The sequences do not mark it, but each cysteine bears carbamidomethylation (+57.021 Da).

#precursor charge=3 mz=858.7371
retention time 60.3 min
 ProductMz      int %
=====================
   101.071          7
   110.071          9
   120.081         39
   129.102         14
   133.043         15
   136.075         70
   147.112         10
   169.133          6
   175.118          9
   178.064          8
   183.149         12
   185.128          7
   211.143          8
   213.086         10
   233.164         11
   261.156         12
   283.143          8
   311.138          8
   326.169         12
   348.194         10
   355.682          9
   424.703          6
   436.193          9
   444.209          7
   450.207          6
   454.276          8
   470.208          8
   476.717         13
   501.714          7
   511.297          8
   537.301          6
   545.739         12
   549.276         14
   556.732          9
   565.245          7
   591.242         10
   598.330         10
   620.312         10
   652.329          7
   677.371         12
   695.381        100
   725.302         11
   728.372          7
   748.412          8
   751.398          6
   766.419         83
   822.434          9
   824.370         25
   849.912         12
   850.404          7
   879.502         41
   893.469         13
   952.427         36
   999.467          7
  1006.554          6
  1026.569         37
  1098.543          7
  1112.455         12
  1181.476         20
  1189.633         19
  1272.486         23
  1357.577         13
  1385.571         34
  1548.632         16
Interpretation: (pyro)-QMPDNRVQCCLYFIAPSGHGLK
Probability correct: 99%
Modifications: cyclisation to pyroglutamate on the N-terminus
Molecular formula: C112H172N32O32S3
Protein: Septin-7 (SEPTIN7, Q16181)
Residues: 152-173
Precursor neutral mass: 2573.189 Da
Interpreted peaks:
m/z 147.112: y1
m/z 454.276: y4
m/z 511.297: y5
m/z 598.330: y6
m/z 695.381: y7
m/z 348.194: y7++
m/z 766.419: y8
m/z 879.502: y9
m/z 1026.569: y10
m/z 1189.633: y11
m/z 725.302: b6
m/z 824.370: b7
m/z 952.427: b8
m/z 476.717: b8++
m/z 1112.455: b9
m/z 556.732: b9++
m/z 1272.486: b10
m/z 1385.571: b11
m/z 1548.632: b12
m/z 129.102: y1-H2O
m/z 677.371: y7-H2O
m/z 748.412: y8-H2O
m/z 1357.577: a11
m/z 185.128: internal IA
m/z 213.086: internal PD
m/z 233.164: internal FI-CO
m/z 261.156: internal FI
m/z 283.143: internal YF-CO
m/z 311.138: internal YF
m/z 436.193: internal PSGHG
m/z 549.276: internal PSGHGL
m/z 101.071: imm(Q)
m/z 110.071: imm(H)
m/z 120.081: imm(F)
m/z 133.043: imm(C(cam))
m/z 136.075: imm(Y)

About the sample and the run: Organism of origin: Homo sapiens. Sample conditions: strain: HEK293; material: cells; extract: total proteome; method: SILAC labelling; fraction: 05. Cleavage enzyme: trypsin. Fragmentation | HCD.